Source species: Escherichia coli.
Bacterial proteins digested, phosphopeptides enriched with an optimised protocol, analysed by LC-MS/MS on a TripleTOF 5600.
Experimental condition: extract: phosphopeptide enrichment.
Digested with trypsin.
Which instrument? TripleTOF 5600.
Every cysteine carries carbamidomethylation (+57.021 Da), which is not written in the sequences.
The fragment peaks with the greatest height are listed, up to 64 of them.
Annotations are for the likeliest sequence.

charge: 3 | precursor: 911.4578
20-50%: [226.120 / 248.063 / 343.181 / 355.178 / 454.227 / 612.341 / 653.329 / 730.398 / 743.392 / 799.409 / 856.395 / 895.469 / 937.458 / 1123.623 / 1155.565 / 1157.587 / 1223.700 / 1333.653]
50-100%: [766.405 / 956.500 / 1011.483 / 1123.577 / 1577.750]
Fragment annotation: 653.33 [y5], 766.41 [y6], 895.47 [y7], 1123.58 [y9], 612.34 [b5], 743.39 [b6], 956.50 [b8], 1155.57 [b20²⁺], 1333.65 [y11-H2O], 226.12 [int. PQ], 454.23 [int. PQEV]
Peptide call: [Dimethyl]-AHYVLMNVEAPQEVIDELETTFR
Confidence: 40%
Competing matches: none in contention